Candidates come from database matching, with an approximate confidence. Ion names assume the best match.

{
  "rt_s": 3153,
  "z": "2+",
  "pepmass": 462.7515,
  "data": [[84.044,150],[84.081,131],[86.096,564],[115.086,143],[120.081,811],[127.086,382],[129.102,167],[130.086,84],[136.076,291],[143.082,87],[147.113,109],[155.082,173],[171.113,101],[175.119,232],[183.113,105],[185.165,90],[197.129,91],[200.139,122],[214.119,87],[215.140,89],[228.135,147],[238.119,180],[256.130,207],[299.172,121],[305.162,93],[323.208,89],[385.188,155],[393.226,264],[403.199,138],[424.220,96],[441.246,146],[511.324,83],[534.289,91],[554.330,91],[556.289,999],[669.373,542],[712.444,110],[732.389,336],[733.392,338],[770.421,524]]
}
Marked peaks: y1 (175.119), y3 (393.226), y4 (556.289), y5 (669.373), y6 (770.421), b2 (155.082), b3 (256.130), y2-NH3 (305.162), b3-H2O (238.119), a2 (127.086), a3 (228.135), int TL-H2O (197.129), int TL (215.140), Imm-L/I (86.096), Imm-F (120.081), Imm-Y (136.076)
Assignment: GPTLYAFR
Confidence: 99%
Modified residues: none
Elemental formula: C44H65N11O11
Calculated mass: 923.4865 Da
Share of listed intensity explained: 64%
Backbone bonds with an ion: 5 of 7
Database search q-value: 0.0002
Source protein: Copper chaperone (KIW84_074344, A0A9D4VTZ0)
Protein's organism: Pisum sativum
Order not shown by the fragments: G1-P2, A6-F7
Another precursor seems to contribute: AAALNIVPTSTGAAK (3+), giving b2 (143.082), y1 (147.113), b3 (214.119), b5 (441.246), y6 (534.289), b6 (554.330), y8 (732.389)

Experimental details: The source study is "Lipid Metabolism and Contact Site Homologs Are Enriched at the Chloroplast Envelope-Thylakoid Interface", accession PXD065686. The origin of the sample is Lathyrus oleraceus. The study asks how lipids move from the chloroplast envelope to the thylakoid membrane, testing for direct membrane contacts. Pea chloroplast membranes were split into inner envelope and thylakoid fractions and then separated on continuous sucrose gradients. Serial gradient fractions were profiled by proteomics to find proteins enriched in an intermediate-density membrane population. Conditions of this sample: material: chloroplast membrane fraction; extract: sucrose gradient membrane fraction, in-gel tryptic digest. Digestion of the proteins employed trypsin. Acquisition was done on Orbitrap Eclipse.